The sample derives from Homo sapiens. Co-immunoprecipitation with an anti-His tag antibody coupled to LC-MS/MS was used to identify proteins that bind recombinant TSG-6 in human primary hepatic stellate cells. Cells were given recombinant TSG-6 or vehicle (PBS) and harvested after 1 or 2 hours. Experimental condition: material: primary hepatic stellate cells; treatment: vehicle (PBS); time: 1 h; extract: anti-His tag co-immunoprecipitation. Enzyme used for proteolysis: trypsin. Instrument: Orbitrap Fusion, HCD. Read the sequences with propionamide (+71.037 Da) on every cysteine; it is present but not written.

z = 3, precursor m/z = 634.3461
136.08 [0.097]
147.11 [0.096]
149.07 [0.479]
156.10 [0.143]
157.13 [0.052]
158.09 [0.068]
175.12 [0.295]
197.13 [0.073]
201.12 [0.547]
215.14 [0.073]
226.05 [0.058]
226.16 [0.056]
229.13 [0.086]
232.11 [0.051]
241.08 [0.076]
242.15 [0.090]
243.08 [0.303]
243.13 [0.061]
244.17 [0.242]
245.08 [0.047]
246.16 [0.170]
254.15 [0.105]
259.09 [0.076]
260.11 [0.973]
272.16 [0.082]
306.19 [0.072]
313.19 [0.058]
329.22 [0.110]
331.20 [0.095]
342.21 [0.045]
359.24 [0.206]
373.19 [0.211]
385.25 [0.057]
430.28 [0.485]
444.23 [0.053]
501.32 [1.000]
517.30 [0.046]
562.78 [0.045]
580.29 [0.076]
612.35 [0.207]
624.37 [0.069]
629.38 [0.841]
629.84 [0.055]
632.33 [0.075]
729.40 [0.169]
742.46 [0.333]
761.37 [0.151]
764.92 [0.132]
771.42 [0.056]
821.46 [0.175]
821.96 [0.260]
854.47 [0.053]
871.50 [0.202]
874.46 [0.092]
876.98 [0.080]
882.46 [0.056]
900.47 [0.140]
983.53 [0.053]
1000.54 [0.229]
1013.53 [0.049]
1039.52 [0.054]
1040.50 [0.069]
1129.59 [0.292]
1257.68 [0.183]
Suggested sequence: MQLAK(lac)KEEELQAALAR
Match confidence: 70%
Marked peaks: y1-NH3 158.09 | y1 175.12 | int. EL-CO 215.14 | y2-NH3 229.13 | a2 232.11 | int. EE-H2O 241.08 | int. QL 242.15 | b2-NH3 243.08 | int. EL 243.13 | int. AK(lac)-CO 244.17 | y2 246.16 | int. EE 259.09 | b2 260.11 | int. AK(lac) 272.16 | int. QLA 313.19 | int. K(lac)K 329.22 | y3-NH3 342.21 | y3 359.24 | b3 373.19 | int. LAK(lac) 385.25 | y4 430.28 | b4 444.23 | y5 501.32 | b9^2 580.29 | y6-NH3 612.35 | y6 629.38 | y12^2 729.40 | y7 742.46 | y13^2 764.92 | y14^2 821.46 | y14^2+i 821.96 | y8-NH3 854.47 | y8 871.50 | y15-NH3^2 876.98 | y9-NH3 983.53 | y9 1000.54 | y10 1129.59 | y11 1257.68